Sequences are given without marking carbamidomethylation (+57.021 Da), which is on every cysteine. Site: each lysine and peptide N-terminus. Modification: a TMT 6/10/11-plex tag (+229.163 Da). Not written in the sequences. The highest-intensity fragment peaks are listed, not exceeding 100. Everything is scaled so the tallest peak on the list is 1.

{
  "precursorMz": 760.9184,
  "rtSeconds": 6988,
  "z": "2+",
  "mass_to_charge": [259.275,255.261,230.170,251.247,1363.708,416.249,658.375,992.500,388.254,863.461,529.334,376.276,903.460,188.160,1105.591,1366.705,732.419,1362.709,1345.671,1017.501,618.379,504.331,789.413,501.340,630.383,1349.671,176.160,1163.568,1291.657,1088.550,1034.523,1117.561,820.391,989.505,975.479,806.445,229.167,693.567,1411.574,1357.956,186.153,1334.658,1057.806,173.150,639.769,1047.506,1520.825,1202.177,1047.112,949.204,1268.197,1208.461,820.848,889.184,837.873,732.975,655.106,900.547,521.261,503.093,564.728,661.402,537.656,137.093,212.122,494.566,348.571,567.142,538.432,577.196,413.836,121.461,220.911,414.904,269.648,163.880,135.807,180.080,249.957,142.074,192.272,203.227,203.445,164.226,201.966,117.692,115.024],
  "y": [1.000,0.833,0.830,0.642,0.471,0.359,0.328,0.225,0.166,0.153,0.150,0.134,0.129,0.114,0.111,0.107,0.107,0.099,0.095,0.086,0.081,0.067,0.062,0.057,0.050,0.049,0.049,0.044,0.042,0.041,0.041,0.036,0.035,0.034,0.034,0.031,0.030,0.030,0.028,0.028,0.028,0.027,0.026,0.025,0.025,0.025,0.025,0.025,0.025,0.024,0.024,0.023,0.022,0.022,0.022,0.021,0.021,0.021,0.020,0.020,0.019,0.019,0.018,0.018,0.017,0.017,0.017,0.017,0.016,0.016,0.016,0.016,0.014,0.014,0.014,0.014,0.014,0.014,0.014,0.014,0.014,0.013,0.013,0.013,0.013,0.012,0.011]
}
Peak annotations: 230.170 whole tag, 376.276 y(1), 388.254 a(1), 416.249 b(1), 501.340 a(2), 504.331 y(2), 529.334 b(2), 618.379 y(3), 630.383 a(3), 658.375 b(3), 732.419 y(4), 789.413 b(4), 863.461 y(5), 903.460 b(5), 975.479 y(6)-NH3, 989.505 a(6), 992.500 y(6), 1017.501 b(6), 1088.550 y(7)-NH3, 1105.591 y(7), 1520.825 precursor
Putative IDs:
#1 WIEMNNQK (0.99)
Modified residues: only the fixed ones; Chemical formula: C62[13C]8H111N15[15N]2O18S; Mass error: -0.0 ppm; Bonds covered: 7 of 7; From protein: phenylalanine--tRNA ligase (MGAL_10B027960, A0A8B6EBF2); Protein's organism: Mytilus galloprovincialis; Precursor neutral mass: 1519.822 Da

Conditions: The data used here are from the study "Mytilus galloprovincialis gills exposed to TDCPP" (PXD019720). Organism: Mytilus galloprovincialis. Recorded for this sample: run type: fraction series; material: gills; mixed conditions: control, solvent control (acetone) and TDCPP 10 µg/L at 7 and 28 days; extract: high pH reversed-phase peptide fraction; fraction: fraction 6. The proteins underwent trypsin digestion. What were the spectra measured on? LTQ Orbitrap Elite.